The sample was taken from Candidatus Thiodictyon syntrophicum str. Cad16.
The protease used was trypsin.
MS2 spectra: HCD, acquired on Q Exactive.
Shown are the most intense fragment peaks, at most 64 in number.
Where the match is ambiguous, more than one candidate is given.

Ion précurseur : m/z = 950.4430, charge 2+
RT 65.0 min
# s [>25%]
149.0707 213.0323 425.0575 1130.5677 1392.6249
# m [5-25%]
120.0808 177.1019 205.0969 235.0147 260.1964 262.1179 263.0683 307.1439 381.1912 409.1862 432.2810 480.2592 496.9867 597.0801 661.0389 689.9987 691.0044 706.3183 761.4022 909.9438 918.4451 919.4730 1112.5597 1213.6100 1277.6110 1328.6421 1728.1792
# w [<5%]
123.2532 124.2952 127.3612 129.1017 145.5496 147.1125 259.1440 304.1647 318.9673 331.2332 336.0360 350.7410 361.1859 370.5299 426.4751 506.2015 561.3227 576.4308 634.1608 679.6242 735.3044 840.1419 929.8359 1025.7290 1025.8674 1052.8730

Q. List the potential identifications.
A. GFGFVDM[Oxidation]PNGTEAETAIK
P(correct): 99%

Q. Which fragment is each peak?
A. y11 = 1130.5677, y13 = 1392.6249, a4 = 381.1912, b3 = 262.1179, b2 = 205.0969, b4 = 409.1862, a2 = 177.1019, imm(F) = 120.0808, parent-64^2+ = 918.4451, y12-64 = 1213.6100, b7-64 = 706.3183, y7 = 761.4022, y12 = 1277.6110, y11-18 = 1112.5597, y4 = 432.2810, y2 = 260.1964, y9 = 919.4730, y1 = 147.1125, internal GFV = 304.1647, y5 = 561.3227, y3 = 331.2332, y1-18 = 129.1017

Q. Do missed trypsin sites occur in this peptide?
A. Missed cleavages: none.

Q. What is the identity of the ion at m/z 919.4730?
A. m/z 919.4730 is labelled y9, which refers to the last 9 residues (GTEAETAIK), charge 1+.